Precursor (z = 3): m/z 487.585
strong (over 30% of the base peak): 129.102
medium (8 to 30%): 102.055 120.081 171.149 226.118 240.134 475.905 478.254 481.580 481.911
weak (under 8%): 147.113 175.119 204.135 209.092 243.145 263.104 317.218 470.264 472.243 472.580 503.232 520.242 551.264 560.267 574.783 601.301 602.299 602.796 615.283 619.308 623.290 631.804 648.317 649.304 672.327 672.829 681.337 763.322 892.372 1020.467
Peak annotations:
147.113 y1 +K
472.243 b4
619.308 b5 +F
129.102 y1-H2O
601.301 b5-H2O
649.304 b11-NH3 2+
481.580 precursor-H2O 3+
481.911 precursor-NH3 3+
120.081 F immonium
Best hit: DLKDFTATFFQK (confidence 0.90)
Modified residues: none
Chemical formula: C69H101N15O20
Theoretical neutral mass: 1459.7347 Da
Matched intensity: 49%
Backbone bonds with an ion: 3 of 11
Taxon: Akkermansia muciniphila
Measured neutral mass: 1459.733 Da
Residues whose order the peaks leave open: D1-D4, T6-Q11

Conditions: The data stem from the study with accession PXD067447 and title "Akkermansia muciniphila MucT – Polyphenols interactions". Organism(s): Akkermansia muciniphila ATCC BAA-835. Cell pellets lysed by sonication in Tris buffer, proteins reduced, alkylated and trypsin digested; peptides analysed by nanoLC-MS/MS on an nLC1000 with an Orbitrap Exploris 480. Experimental condition: strain: MucT (ATCC BAA-835); material: cells; medium: basal medium; treatment: vehicle control; time: 12 h. Protease for the digest: trypsin. Instrument: Orbitrap Exploris 480, HCD.